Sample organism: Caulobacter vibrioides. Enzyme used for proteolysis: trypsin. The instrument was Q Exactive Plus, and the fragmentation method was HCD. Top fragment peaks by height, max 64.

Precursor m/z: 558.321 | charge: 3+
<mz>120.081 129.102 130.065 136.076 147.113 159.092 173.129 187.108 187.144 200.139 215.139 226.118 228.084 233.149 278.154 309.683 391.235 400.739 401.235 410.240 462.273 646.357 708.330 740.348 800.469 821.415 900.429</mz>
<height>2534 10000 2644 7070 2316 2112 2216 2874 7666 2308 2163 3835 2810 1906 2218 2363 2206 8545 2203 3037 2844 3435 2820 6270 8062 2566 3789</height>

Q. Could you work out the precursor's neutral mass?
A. It is 1671.941 Da, since (m/z − 1.00728) × 3 gives that value.

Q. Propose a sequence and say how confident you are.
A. AKLEGFLNPQIALMK [99%]

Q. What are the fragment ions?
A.
y1 147.113
y2 278.154
y3 391.235
y4 462.273
y7 800.469
y7 2+ 400.739
b2 200.139
b6 646.357
y1-H2O 129.102
int PQIA 410.240
immonium F 120.081

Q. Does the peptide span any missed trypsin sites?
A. After K2; 1 in total.

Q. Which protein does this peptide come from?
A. Zinc metalloprotease (CCNA_01955, A0A0H3C7U4), residues 260 to 274.

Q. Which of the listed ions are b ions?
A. b2 and b6.